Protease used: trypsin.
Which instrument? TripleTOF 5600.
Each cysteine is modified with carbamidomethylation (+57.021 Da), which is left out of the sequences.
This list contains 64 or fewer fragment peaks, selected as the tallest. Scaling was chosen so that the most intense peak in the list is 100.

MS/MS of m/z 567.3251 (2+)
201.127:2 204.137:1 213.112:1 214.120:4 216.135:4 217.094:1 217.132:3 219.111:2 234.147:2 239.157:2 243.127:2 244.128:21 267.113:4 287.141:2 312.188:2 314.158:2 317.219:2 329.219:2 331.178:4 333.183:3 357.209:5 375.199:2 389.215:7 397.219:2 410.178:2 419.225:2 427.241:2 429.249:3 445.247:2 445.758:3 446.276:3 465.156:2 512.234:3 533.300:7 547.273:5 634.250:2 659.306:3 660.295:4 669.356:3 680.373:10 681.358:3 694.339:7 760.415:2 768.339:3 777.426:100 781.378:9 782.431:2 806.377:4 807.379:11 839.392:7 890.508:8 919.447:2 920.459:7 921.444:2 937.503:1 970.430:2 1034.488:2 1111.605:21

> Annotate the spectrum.
y3 +GTR	333.183
y4 +I	446.276
y5 +S	533.300
y6 +F	680.373
y7 +P	777.426
y7^2+	389.215
y8 +L	890.508
y8^2+	445.758
b3 +SGV	244.128
b4 +L	357.209
y4-17	429.249
a3	216.135
a4	329.219
internal-LPFS	445.247

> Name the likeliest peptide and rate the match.
1. SGVLPFSIGTR, strong, 90%

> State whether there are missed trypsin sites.
None present.

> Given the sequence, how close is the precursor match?
Calc. m/z 567.3193, error +10.2 ppm.